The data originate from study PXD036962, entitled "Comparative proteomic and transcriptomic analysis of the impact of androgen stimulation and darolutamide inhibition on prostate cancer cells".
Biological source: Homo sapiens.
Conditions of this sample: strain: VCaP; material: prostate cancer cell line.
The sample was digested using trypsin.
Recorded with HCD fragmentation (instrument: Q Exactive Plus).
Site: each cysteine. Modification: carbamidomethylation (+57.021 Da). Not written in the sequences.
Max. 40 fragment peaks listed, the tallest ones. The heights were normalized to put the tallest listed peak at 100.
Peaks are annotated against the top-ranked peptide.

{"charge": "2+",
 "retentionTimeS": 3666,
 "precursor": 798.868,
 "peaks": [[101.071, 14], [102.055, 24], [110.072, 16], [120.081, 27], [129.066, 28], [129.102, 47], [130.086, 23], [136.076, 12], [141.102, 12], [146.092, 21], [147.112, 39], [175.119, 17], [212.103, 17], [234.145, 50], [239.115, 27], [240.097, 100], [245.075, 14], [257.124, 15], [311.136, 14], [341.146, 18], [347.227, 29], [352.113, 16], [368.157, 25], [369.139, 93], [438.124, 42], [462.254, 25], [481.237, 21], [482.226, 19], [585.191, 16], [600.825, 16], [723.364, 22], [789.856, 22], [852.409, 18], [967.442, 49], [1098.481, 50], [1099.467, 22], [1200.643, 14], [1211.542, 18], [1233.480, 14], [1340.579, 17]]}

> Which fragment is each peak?
101.07: a1
102.06: imm(E)
120.08: imm(F)
129.10: y1-H2O
130.09: y1-NH3
147.11: y1
234.15: y2
239.12: b2-H2O
240.10: b2-NH3
245.08: internal DE
257.12: b2
347.23: y3
368.16: b3-H2O
369.14: b3-NH3
462.25: y4
481.24: b4-H2O
482.23: b4-NH3
723.36: y6
789.86: precursor-H2O 2+
852.41: y7
967.44: y8
1098.48: y9
1233.48: b10-NH3

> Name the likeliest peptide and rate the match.
QQELMDENFDLSK (prob. 99%)

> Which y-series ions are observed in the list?
y1, y2, y3, y4, y6, y7, y8 and y9.

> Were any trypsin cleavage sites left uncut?
Zero missed sites.

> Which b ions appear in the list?
b2.

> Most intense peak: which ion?
The peak at m/z 240.097 is b2-NH3: the first 2 residues (QQ), charge 1+ after loss of ammonia.